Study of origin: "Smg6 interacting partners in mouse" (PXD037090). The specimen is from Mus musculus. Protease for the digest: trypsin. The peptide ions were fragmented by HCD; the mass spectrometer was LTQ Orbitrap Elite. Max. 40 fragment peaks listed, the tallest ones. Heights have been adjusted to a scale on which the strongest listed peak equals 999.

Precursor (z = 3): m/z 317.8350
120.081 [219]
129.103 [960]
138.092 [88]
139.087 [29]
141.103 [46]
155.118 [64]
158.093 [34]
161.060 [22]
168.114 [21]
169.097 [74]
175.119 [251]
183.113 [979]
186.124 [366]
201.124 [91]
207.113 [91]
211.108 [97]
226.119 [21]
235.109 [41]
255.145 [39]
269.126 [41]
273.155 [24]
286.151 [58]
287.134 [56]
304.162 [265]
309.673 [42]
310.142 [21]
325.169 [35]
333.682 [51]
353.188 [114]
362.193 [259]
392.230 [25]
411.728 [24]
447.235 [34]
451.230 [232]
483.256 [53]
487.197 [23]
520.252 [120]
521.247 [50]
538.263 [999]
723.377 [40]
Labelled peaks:
* 538.263 = y4
* 186.124 = int(GK)
* 304.162 = y2
* 362.193 = y6++
* 175.119 = y1
* 451.230 = y3
* 120.081 = immonium F
* 520.252 = y4-H2O
* 353.188 = y6-H2O++
* 211.108 = b2-H2O
* 201.124 = a2
* 207.113 = int(SF-CO)
* 286.151 = y2-H2O
* 287.134 = y2-NH3
* 483.256 = b5-H2O
* 333.682 = y5++
* 235.109 = int(SF)
* 723.377 = y6
* 255.145 = int(GKS-H2O)
* 325.169 = y5-NH3++
* 158.093 = y1-NH3
* 411.728 = y7++
* 273.155 = int(GKS)
* 226.119 = y3++
Candidate: EVGKSFER, 99%
Molecular formula: C41H66N12O14
Monoisotopic mass: 950.4821 Da
Intensity explained: 59%
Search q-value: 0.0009
Protein's organism: Mus musculus